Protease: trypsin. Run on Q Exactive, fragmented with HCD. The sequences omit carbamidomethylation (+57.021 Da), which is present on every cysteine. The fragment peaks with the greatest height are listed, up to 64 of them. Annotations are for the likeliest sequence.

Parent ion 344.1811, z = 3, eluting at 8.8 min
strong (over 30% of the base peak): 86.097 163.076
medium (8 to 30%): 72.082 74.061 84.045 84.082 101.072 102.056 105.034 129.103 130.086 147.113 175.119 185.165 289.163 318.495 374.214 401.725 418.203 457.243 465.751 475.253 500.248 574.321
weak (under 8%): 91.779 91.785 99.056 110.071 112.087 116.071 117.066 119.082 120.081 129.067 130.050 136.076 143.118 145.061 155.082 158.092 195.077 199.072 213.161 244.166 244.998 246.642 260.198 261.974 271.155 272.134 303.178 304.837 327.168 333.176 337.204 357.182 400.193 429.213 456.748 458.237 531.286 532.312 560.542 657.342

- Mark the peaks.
  y1 (175.119); y2 (289.163); y3 (418.203); y4 (531.286); b4 (429.213); b5 (500.248); y1-NH3 (158.092); y2-NH3 (272.134); y3-H2O (400.193); imm(E-H2O) (84.045); imm(K-NH3) (84.082); imm(L/I) (86.097); imm(Q) (101.072); imm(E) (102.056); imm(R-NH3) (112.087)

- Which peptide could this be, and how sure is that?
  KQDGAIENR - 0.98

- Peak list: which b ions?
  b4 and b5.

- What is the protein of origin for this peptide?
  Plasma membrane calcium-transporting ATPase 1 (Atp2b1, G5E829), residues 312 to 320.

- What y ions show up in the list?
  y1, y2, y3 and y4.